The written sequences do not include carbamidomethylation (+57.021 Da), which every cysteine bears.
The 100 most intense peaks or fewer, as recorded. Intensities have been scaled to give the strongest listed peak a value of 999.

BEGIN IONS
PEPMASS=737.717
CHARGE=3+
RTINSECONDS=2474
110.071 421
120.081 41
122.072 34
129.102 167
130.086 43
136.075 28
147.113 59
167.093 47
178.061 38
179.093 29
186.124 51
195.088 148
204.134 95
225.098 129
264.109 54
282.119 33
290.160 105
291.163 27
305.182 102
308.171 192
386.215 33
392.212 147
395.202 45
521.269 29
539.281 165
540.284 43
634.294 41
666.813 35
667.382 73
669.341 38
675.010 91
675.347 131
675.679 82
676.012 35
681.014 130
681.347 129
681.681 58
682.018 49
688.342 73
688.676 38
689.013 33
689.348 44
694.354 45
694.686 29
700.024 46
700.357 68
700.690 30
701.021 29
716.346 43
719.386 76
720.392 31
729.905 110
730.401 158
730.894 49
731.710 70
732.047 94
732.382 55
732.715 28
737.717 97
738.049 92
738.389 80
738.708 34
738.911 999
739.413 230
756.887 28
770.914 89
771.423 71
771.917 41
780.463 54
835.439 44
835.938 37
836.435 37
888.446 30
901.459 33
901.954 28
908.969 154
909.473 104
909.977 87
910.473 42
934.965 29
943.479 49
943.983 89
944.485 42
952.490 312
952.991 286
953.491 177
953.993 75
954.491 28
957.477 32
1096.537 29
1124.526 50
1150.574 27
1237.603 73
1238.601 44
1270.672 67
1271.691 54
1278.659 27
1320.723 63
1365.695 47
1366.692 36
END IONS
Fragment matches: 110.071 (imm(H)) | 120.081 (imm(F)) | 129.102 (y1-H2O) | 130.086 (y1-NH3) | 136.075 (imm(Y)) | 147.113 (y1) | 167.093 (int. GH-CO) | 186.124 (y2-H2O) | 195.088 (int. GH) | 204.134 (y2) | 225.098 (int. HS) | 264.109 (int. GHS-H2O) | 282.119 (int. GHS) | 290.160 (b3-H2O) | 291.163 (b3-H2O iso1) | 305.182 (y3) | 308.171 (b3) | 392.212 (y4) | 395.202 (b4) | 521.269 (y5-H2O) | 539.281 (y5) | 540.284 (y5 iso1) | 666.813 (b11++) | 667.382 (y6) | 681.014 (y17+++) | 681.347 (y17+++ iso1) | 681.681 (y17+++ iso2) | 682.018 (y17+++ iso3) | 700.024 (y18+++) | 700.357 (y18+++ iso1) | 700.690 (y18+++ iso2) | 701.021 (y18+++ iso3) | 716.346 (b12++) | 731.710 (prec-H2O+++) | 732.047 (prec-H2O+++ iso1) | 732.382 (prec-H2O+++ iso2) | 732.715 (prec-H2O+++ iso3) | 737.717 (prec+++) | 738.049 (prec+++ iso1) | 738.389 (prec+++ iso2) | 770.914 (y13++) | 771.423 (y13++ iso1) | 771.917 (y13++ iso2) | 780.463 (y7) | 835.439 (y14++) | 835.938 (y14++ iso1) | 836.435 (y14++ iso2) | 901.459 (b15-H2O++) | 901.954 (b15-H2O++ iso1) | 908.969 (y15++) | 909.473 (y15++ iso1) | 909.977 (y15++ iso2) | 910.473 (y15++ iso3) | 943.479 (y16-H2O++) | 943.983 (y16-NH3++) | 944.485 (y16-NH3++ iso1) | 952.490 (y16++) | 952.991 (y16++ iso1) | 953.491 (y16++ iso2) | 953.993 (y16++ iso3) | 1270.672 (y11)
Proposed peptide: IGHSFENRPMYVLKFSTGK (prob. 99%)
Chemical formula: C101H155N27O27S; Backbone bonds with an ion: 15 of 18; From protein: Carboxypeptidase A4 (CPA4, Q9UI42); Protein's organism: Homo sapiens; Observed mass: 2210.129 Da

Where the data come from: The biological material was derived from Homo sapiens. The protein sample was treated with trypsin for digestion. Tandem mass spectra were obtained by HCD.